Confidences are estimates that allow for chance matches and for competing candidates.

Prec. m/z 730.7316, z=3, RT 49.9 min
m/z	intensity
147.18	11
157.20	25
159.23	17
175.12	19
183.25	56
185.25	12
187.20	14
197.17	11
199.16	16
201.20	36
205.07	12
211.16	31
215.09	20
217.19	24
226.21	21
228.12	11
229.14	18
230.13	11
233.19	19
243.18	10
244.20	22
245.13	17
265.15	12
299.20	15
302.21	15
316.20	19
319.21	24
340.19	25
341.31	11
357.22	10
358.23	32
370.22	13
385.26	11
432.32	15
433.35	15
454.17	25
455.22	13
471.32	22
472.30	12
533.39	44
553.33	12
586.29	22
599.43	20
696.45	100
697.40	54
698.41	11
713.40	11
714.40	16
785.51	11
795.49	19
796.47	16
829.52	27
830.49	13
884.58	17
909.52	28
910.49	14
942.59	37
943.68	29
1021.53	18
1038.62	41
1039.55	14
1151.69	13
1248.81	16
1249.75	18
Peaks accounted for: 175.12 (y1+ +R), 319.21 (y3+ +SG), 432.32 (y4+ +I), 533.39 (y5+ +T), 696.45 (y6+ +Y), 795.49 (y7+ +V), 909.52 (y8+ +N), 1038.62 (y9+ +E), 1151.69 (y10+ +I), 1248.81 (y11+ +P), 229.14 (b2+ +DL), 942.59 (b8+), 157.20 (y1-H2O+), 302.21 (y3-NH3+), 211.16 (b2-H2O+), 201.20 (a2+), 316.20 (a3+), 829.52 (b7+ or b14++), 1021.53 (y9-NH3+ or b9-H2O+), 697.40 (y6+ iso1), 910.49 (y8+ iso1)
Candidates, best first:
#1 DLDKPFLLPIENVYTISGR (confidence 99%)
Modified residues: none
Elemental formula: C101H160N24O30
Error: -0.1 ppm
Bond coverage: 11 of 18
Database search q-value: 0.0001
Source protein: Elongation factor Tu (408328, A0A7M7R6B3)
Organism: Apis mellifera
Neutral mass: 2189.173 Da

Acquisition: Organism(s): Apis mellifera. The study maps the cell surface proteome (surfaceome) of honey bee hemocytes to catalogue proteins that mediate immune cell interactions. Hemocytes were shaved with trypsin to release surface peptides, which were analysed by shotgun proteomics alongside transcriptomics. Sample details: material: hemocytes; extract: cell-surface tryptic shaving peptides. Enzyme used for proteolysis: trypsin. Mass spectrometer: Orbitrap Exploris 240. Fragmentation method: HCD. Low-resolution MS/MS; allow 0.5 m/z on fragment masses.